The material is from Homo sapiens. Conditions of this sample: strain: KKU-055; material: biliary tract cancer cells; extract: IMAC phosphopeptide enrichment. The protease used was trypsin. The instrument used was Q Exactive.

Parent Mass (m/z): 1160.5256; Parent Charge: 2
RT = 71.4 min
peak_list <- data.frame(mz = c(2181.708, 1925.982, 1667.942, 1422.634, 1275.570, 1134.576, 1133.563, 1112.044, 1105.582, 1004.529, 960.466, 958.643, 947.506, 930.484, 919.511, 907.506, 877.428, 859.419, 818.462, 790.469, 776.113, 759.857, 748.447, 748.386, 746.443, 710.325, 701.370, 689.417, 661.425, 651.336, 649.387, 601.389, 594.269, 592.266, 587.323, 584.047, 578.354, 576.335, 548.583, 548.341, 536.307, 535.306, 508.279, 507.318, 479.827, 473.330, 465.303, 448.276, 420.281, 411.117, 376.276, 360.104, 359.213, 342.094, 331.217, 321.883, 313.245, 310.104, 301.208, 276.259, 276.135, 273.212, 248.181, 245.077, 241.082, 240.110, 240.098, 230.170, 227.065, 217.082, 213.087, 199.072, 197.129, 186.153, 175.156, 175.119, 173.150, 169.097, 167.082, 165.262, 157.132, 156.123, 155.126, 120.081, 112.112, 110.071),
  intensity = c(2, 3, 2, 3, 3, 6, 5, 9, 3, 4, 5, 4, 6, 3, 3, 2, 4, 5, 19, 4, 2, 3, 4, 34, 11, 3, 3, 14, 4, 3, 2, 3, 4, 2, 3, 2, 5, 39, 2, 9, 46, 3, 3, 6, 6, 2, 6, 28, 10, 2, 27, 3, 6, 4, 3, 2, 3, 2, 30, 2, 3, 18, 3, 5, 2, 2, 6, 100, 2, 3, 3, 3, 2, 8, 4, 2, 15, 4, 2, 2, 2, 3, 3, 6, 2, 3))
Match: [TMT6plex]-AFQLEEGEET[Phospho]EPDC[Carbamidomethyl]K[TMT6plex] - almost certain
Modified residues: a TMT 6/10/11-plex tag on the N-terminus, phosphorylation on T10, carbamidomethylation on C14 and a TMT 6/10/11-plex tag on K15
Monoisotopic mass: 2319.0384 Da
Mass error: -0.7 ppm
Matched intensity: 68%
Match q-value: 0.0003
Neutral mass: 2319.037 Da
Assignments: 376.276 -> y_1 | 536.307 -> y_2 | 651.336 -> y_3 | 748.386 -> y_4 | 877.428 -> y_5 | 301.208 -> b_1 | 448.276 -> b_2 | 576.335 -> b_3 | 689.417 -> b_4 | 818.462 -> b_5 | 947.506 -> b_6 | 1004.529 -> b_7 | 1133.563 -> b_8 | 859.419 -> y_5-H2O | 960.466 -> y_6-H3PO4 | 1275.570 -> y_9-H3PO4 | 930.484 -> b_6-NH3 | 273.212 -> a_1 | 420.281 -> a_2 | 548.341 -> a_3 | 661.425 -> a_4 | 790.469 -> a_5 | 919.511 -> a_6 | 213.087 -> internal-PD | 276.135 -> internal-FQ | 120.081 -> imm F | 230.170 -> cleaved tag | 1134.576 -> b_8 isotope